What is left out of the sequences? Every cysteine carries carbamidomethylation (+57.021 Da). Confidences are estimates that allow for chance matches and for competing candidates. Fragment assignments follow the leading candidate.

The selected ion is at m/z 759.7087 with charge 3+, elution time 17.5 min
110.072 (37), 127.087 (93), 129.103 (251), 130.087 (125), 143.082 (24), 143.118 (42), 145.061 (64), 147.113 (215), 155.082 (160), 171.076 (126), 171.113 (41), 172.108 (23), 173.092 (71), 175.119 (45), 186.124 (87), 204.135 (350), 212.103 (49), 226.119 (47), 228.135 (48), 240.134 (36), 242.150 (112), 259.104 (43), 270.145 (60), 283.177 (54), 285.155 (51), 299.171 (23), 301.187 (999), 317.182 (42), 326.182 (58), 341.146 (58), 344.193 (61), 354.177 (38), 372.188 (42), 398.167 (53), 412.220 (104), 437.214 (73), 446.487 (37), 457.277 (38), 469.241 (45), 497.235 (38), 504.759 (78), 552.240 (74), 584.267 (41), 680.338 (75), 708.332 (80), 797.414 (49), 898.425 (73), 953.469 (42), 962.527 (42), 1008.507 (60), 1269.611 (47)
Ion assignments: 301.187 y3 | 204.135 y2 | 129.103 y1-H2O | 147.113 y1 | 155.082 internal-PG | 171.076 internal-P[+15.9949]G | 130.087 y1-NH3 | 242.150 internal-P[+15.9949]K | 412.220 internal-P[+15.9949]GP[+15.9949]K | 127.087 internal-PG-CO | 186.124 y2-H2O | 504.759 y12++ | 437.214 internal-PGGPGA | 145.061 internal-GS | 344.193 a5 | 1008.507 y12 | 341.146 internal-GEPG | 283.177 y3-H2O | 398.167 internal-PGADG | 285.155 b4 | 212.103 internal-PGG | 797.414 y9 | 228.135 b3 | 226.119 internal-PGA | 1269.611 b14 | 469.241 internal-P[+15.9949]GP[+15.9949]KG | 143.118 internal-GL-CO | 372.188 b5 | 953.469 y21++ | 584.267 internal-P[+15.9949]GP[+15.9949]KGD | 171.113 internal-GL | 354.177 b5-H2O | 457.277 y5 | 497.235 internal-PGADGV | 143.082 internal-P[+15.9949]G-CO | 299.171 internal-GP[+15.9949]K
Sequence: GGLGSP[+15.9949]GP[+15.9949]KGDKGEPGGPGADGVPGK (long shot)

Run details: Taxon: Homo sapiens. Conditions of this sample: material: Achilles tendon; extract: fascicle (laser capture). The proteins had been digested by trypsin. The mass spectrometer used for acquisition was Q Exactive.